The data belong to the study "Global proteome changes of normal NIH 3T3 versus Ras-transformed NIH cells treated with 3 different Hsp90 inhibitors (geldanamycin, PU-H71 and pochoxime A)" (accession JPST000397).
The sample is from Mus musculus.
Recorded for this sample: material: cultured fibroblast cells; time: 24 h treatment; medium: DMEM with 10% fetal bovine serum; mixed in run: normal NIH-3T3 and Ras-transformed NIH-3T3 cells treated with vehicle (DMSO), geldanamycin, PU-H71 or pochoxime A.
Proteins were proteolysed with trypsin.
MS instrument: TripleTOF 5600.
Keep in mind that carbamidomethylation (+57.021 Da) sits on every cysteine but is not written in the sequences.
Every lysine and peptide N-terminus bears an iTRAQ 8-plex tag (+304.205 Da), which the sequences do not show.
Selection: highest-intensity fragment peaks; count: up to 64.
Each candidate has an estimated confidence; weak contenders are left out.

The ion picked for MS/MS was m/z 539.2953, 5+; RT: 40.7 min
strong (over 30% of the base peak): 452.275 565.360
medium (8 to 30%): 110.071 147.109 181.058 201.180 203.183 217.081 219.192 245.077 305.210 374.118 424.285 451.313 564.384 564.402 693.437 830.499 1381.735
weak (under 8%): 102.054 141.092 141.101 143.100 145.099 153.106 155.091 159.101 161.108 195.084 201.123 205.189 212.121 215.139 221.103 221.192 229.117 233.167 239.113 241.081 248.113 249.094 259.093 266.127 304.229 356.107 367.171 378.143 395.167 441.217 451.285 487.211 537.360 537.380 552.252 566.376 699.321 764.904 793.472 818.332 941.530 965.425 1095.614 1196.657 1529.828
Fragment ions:
- 451.31: y1 +K
- 564.40: y2 +L
- 693.44: y3 +E
- 830.50: y4 +H
- 1095.61: y6 +HQ
- 1196.66: y7 +T
- 1381.74: y9 +GQ
- 764.90: y10^2 +F
- 452.28: b1 +F
- 565.36: b2 +I
- 793.47: b4 +ID
- 941.53: y5-NH3
- 424.29: a1
- 537.36: a2
- 201.12: internal ID-CO
- 221.10: internal TH-H2O
- 229.12: internal ID
- 239.11: internal TH
- 356.11: internal DEE-H2O
- 367.17: internal QTH
- 374.12: internal DEE
- 395.17: internal QHE
- 102.05: imm E
- 110.07: imm H
- 305.21: cleaved tag
Peptide matches:
  FIIDEELFGQTHQHELK (99%)
PTMs: only the fixed ones; Chemical formula: C109[13C]14H190N30[15N]2O35; Calculated mass: 2691.4482 Da; Cleavages seen: 11 of 16; Protein match: E3 ubiquitin-protein ligase NEDD4 (Nedd4, P46935); Protein positions: 687-703; Protein's organism: Mus musculus; Neutral mass: 2691.440 Da; Residues the ladder does not order: I3-D4, E5-L7, G9-Q10, H12-Q13